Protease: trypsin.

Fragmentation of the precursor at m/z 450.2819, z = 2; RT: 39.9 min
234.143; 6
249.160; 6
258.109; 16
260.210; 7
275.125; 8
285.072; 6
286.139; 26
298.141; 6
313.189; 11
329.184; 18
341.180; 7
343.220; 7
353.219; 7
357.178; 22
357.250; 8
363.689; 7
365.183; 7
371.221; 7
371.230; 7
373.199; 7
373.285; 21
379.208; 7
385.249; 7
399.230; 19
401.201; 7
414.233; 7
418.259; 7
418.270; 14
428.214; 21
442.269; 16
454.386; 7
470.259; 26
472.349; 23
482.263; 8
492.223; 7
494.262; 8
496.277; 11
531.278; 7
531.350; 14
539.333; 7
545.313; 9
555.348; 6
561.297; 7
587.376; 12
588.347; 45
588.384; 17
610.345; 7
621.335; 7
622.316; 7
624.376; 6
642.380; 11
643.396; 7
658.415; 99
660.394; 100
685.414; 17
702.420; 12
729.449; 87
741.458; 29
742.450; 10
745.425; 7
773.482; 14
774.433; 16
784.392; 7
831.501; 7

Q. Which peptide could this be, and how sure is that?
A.
  (cam)-LAADVILK (90%)

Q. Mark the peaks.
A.
* 258.109 = internal-AAD
* 286.139 = internal-ADV
* 313.189 = b3
* 357.178 = internal-AADV
* 373.285 = y3
* 428.214 = b4
* 472.349 = y4
* 587.376 = y5
* 658.415 = y6
* 729.449 = y7

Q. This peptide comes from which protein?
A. Protein CIP2A (CIP2A, Q8TCG1), residues 474 to 481.